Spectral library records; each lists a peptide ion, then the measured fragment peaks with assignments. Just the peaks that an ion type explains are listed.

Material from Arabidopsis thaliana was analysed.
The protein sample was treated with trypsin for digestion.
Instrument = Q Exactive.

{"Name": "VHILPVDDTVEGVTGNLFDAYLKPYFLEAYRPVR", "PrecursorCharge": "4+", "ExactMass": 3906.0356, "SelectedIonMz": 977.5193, "m_z": [463.303,486.762,528.231,705.882,769.926,826.467,845.115,908.000,943.522,972.524,990.535,1001.034,1071.590,1074.571,1089.574,1131.106,1148.922,1188.131,1216.648,1218.628,1258.659,1267.169,1275.668,1297.660,1345.217,1374.717,1393.737,1401.233,1409.739], "intensity": [0.08,0.03,0.03,0.16,0.12,0.12,0.11,0.08,0.39,0.07,0.14,0.30,0.03,0.60,0.03,0.10,0.32,0.15,0.70,0.06,0.14,1.00,0.20,0.04,0.73,0.04,0.06,0.06,0.90], "ion": ["b4","b9-H2O(2+)","PVDDT internal","y11(2+)","y12(2+)","y13(2+)","y21(3+)","y14(2+)","y15(2+)","b9-H2O","b9","y16(2+)","b10-H2O","y17(2+)","b10","y18(2+)","y30(3+)","y19(2+)","y20(2+)","b11","y21-NH3(2+)","y21(2+)","b12","b24(2+)","y23(2+)","b13","y11-NH3","y24-NH3(2+)","y24(2+)"]}
How sure: 99%

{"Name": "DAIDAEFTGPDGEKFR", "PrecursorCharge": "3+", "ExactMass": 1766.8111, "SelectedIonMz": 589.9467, "m_z": [424.719,453.226,463.180,503.757,577.284,619.315,636.341,641.806,677.329,725.831,734.842,751.367,791.380,848.430,887.438,905.451,1006.499,1153.565], "intensity": [0.19,0.35,0.05,0.29,0.36,0.08,0.47,0.17,0.30,0.10,0.57,0.12,0.10,0.53,0.07,1.00,0.94,0.49], "ion": ["y7(2+)","y8(2+)","DAEF internal","y9(2+)","y10(2+)","y5-NH3","y5","y11(2+)","y12(2+)","y13-H2O(2+)","y13(2+)","y6","y14(2+)","y7","y8-H2O","y8","y9","y10"]}
How sure: 99%

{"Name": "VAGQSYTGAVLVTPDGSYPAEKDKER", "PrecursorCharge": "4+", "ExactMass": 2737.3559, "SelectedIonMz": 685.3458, "m_z": [486.768,497.910,531.595,547.280,568.294,640.321,675.384,688.819,697.831,707.338,737.349,746.356,764.365,796.883,804.405,817.386,835.398,846.415,875.449,893.949,902.955,916.451,934.469,954.488,972.513,1029.527,1047.550,1118.555,1135.572,1279.621,1394.650,1491.714], "intensity": [0.11,0.25,0.06,0.05,0.05,0.24,0.06,0.05,0.19,0.04,0.10,1.00,0.07,0.45,0.04,0.08,0.21,0.19,0.06,0.03,0.11,0.07,0.26,0.03,0.57,0.04,0.13,0.10,0.11,0.14,0.08,0.12], "ion": ["y8(2+)","y13(3+)","y14(3+)","y4","y9(2+)","y11(2+)","y5","y12-H2O(2+)","y12(2+)","b7","y13-H2O(2+)","y13(2+)","b8","y14(2+)","y6","b9-H2O","b9","y15(2+)","y7","y16-H2O(2+)","y16(2+)","b10-H2O","b10","y8-H2O","y8","b11-H2O","b11","y9-NH3","y9","y11","y12","y13"]}
How sure: 99%

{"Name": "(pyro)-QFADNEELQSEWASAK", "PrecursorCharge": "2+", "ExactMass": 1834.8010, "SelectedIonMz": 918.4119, "m_z": [329.183,376.215,445.179,474.199,542.182,559.207,670.240,688.254,691.352,778.379,817.305,888.416,906.436,1019.520,1130.561,1148.564,1277.612], "intensity": [0.36,0.30,0.13,0.06,0.08,0.13,0.13,0.75,0.16,0.83,0.18,0.33,0.65,0.95,0.36,1.00,0.51], "ion": ["LQS internal","y4","b4","SEWA internal","b5-NH3","b5","b6-H2O","b6","y6","y7","b7","y8-H2O","y8","y9","y10-H2O","y10","y11"]}
How sure: 99%